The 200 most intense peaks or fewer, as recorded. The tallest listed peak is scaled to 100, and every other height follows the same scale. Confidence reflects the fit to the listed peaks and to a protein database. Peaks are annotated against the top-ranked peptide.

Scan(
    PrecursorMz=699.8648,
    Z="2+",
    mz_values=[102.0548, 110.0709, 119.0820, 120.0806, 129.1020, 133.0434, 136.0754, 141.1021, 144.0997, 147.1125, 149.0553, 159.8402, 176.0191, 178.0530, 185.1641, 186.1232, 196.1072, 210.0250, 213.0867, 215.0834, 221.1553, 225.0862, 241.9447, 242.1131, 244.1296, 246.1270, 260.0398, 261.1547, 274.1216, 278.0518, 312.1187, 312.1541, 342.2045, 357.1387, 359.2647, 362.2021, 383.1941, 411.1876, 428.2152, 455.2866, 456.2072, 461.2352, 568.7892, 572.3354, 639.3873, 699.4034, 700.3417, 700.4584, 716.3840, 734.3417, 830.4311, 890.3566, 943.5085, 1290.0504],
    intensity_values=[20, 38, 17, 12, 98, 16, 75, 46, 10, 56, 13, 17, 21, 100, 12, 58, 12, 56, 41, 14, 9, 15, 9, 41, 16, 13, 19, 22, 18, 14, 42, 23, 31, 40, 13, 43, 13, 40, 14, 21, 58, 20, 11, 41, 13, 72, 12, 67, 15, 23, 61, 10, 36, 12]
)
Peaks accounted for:
- 147.1125: y1
- 362.2021: y3
- 572.3354: y5
- 716.3840: y7
- 830.4311: y8
- 943.5085: y9
- 242.1131: b2
- 357.1387: b3
- 456.2072: b4
- 129.1020: y1-18
- 428.2152: a4
- 312.1541: PDV internal
Likeliest peptide: [Carbamidomethyl]-SPDVINGSPISQK (prob. 70%); else none of these (prob. 30%)

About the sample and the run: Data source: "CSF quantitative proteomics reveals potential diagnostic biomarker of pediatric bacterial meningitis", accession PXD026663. Sample: Homo sapiens. Experimental condition: material: cerebrospinal fluid. Protease for the digest: trypsin. Mass spectrometer: Q Exactive. Processing: isotope clusters collapsed and converted to charge 1; other peaks left as measured.